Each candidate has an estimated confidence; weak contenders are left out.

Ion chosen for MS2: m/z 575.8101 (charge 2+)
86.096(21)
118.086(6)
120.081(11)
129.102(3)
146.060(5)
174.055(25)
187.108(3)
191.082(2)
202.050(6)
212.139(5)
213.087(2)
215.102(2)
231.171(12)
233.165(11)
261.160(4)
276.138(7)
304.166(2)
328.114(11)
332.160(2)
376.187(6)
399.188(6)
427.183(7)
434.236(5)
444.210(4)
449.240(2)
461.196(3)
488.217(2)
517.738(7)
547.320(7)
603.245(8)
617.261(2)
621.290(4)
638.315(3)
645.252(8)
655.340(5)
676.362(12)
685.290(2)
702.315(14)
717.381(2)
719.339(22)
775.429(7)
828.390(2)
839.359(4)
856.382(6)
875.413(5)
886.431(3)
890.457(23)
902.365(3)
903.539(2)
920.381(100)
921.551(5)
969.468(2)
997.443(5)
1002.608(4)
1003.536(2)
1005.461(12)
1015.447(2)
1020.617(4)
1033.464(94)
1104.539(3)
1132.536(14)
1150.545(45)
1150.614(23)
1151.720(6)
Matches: {"FLDVELGRTT": "very strong, 99%"}
Mods: none
Elemental formula: C51H83N13O17
Monoisotopic mass: 1149.6030 Da
Mass error: +2.3 ppm
From protein: Cystatin-C (CST3, P01034)
Species: Homo sapiens
Neutral mass: 1149.606 Da
Order not fixed by the main ion series: G7-T10
Ions assigned: {"86.096": "imm(L/I)", "120.081": "imm(F)", "233.165": "a2", "261.160": "b2", "376.187": "b3", "434.236": "y4", "547.320": "y5", "676.362": "y6", "717.381": "b6", "775.429": "y7", "890.457": "y8", "1003.536": "y9", "1150.614": "p"}

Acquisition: This one is from Homo sapiens. Conditions of this sample: run type: fraction series; strain: SK-N-MC expressing HLA-A*02:01; material: cells; health: Ewing sarcoma; treatment: untreated; extract: HLA class I peptides (bb7.2 immunoprecipitation); fraction: 2. The peptides were analyzed without enzymatic digestion. MS/MS acquired on Orbitrap Fusion.